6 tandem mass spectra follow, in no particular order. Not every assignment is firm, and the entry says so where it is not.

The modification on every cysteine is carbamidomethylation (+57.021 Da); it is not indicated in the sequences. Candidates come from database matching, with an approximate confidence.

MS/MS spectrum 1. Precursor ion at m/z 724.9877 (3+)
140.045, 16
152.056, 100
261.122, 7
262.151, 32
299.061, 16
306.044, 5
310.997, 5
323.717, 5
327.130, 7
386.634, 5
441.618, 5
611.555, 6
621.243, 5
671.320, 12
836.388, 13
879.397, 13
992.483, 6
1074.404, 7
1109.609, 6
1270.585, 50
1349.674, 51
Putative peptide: GAASESVDDAPAEHSMSLQDR
Confidence in the match: tentative, 60%
Alternatives: none close
Precursor neutral mass: 2171.941 Da
Peak identities: 1270.585 = y11; 836.388 = y7; 879.397 = y16++; 671.320 = y12++

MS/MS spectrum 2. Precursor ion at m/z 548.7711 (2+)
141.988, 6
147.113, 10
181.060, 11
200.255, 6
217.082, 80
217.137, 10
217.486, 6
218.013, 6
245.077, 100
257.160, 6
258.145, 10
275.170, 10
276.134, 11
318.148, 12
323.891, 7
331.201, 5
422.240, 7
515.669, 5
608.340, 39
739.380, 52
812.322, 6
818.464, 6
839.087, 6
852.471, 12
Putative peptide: DEIMSVFQK
Confidence in the match: firm, 99%
Alternatives: none close
Modifications: none | Chemical formula: C48H77N11O16S | Bonds covered: 6 of 8 | Precursor neutral mass: 1095.528 Da
Peak identities: 245.077 = b2; 217.082 = a2; 739.380 = y6; 608.340 = y5; 318.148 = internal MSV; 852.471 = y7; 276.134 = internal FQ; 147.113 = y1; 275.170 = y2; 258.145 = y2-NH3; 422.240 = y3; 257.160 = y2-H2O

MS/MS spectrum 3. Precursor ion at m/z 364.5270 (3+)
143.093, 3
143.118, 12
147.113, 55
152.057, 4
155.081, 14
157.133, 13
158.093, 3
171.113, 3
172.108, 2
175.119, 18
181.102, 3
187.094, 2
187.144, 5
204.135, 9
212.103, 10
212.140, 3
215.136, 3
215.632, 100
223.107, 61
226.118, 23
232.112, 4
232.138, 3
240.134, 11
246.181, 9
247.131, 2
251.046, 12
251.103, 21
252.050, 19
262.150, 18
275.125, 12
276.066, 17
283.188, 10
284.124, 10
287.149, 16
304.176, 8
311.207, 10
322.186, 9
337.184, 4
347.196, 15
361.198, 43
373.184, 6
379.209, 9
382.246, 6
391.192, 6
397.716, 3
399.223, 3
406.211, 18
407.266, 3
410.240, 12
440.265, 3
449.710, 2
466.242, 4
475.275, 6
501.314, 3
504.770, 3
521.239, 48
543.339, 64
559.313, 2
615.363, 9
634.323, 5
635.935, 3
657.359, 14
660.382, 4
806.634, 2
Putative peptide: FRGPIDCVK
Confidence in the match: firm, 99%
Alternatives: none close
Modifications: only the fixed ones | Chemical formula: C48H78N14O13S | Bonds covered: 7 of 8 | Precursor neutral mass: 1090.559 Da
Peak identities: 147.113 = y1; 521.239 = y4; 361.198 = b3; 406.211 = y3; 287.149 = b2-NH3; 246.181 = y2; 304.176 = b2; 634.323 = y5; 181.102 = b3++

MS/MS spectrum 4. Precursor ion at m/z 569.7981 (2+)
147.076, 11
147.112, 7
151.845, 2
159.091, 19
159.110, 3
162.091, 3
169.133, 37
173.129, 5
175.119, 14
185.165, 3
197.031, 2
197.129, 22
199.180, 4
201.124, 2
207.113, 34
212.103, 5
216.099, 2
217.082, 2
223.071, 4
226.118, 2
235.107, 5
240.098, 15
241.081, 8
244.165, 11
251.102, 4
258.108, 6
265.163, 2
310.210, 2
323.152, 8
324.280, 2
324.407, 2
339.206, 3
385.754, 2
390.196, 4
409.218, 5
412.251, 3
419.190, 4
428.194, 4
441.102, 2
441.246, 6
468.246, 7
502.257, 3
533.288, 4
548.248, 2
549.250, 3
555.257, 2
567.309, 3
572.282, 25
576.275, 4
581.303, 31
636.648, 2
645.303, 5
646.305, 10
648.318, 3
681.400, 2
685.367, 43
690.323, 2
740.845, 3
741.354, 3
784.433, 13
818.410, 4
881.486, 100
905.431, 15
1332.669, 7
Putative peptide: EQPVLYSFR
Confidence in the match: firm, 99%
Alternatives: none close
Modifications: none | Chemical formula: C53H79N13O15 | Bonds covered: 6 of 8 | Precursor neutral mass: 1137.582 Da
Peak identities: 881.486 = y7; 685.367 = y5; 169.133 = internal PV-CO; 207.113 = internal SF-CO; 572.282 = y4; 197.129 = internal PV; 240.098 = b2-H2O; 175.119 = y1; 784.433 = y6; 241.081 = b2-NH3; 441.246 = y7++; 258.108 = b2; 235.107 = internal SF; 409.218 = y3; 251.102 = internal YS; 567.309 = b5; 310.210 = internal PVL; 555.257 = y4-NH3; 226.118 = internal QP

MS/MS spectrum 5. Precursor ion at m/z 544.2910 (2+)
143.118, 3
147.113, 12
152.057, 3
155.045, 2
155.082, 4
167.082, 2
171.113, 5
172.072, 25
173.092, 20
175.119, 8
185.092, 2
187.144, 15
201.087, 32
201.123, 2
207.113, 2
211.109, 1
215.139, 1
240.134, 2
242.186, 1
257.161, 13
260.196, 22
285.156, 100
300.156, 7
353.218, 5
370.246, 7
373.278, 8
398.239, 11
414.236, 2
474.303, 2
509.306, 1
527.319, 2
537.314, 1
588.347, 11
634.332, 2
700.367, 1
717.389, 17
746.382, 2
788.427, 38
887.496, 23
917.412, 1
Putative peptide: AEVAENSLVR
Confidence in the match: firm, 99%
Alternatives: none close
Modifications: none | Chemical formula: C45H78N14O17 | Bonds covered: 6 of 9 | Precursor neutral mass: 1086.567 Da
Peak identities: 788.427 = y7; 201.087 = b2; 887.496 = y8; 173.092 = a2; 717.389 = y6; 257.161 = y2-NH3; 588.347 = y5; 175.119 = y1; 300.156 = b3; 370.246 = y3-NH3; 171.113 = internal VA; 143.118 = internal VA-CO; 414.236 = internal NSLV; 201.123 = internal SL; 474.303 = y4; 700.367 = y6-NH3

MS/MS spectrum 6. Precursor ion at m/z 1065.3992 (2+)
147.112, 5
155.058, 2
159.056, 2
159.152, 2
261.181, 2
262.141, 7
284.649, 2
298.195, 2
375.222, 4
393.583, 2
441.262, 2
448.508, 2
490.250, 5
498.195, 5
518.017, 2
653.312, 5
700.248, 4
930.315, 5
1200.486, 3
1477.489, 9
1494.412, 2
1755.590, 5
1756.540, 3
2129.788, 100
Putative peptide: (-17.03)-QRDDSDDDSTDEDYDLDK
Confidence in the match: good, 90%
Alternatives: none close
Modifications: cyclisation to pyroglutamate on the N-terminus | Chemical formula: C83H120N22O44 | Bonds covered: 8 of 17 | Precursor neutral mass: 2128.784 Da
Peak identities: 2129.788 = prec; 1477.489 = b13; 262.141 = y2; 147.112 = y1; 653.312 = y5; 930.315 = b8; 490.250 = y4; 498.195 = b4; 1755.590 = b15; 700.248 = b6; 375.222 = y3; 1200.486 = y10

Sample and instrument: Taxonomy: Caenorhabditis elegans. For digestion, trypsin was used. Tandem mass spectra were obtained on Q Exactive. Fragment peaks have been charge-reduced to 1+ wherever their charge could be determined.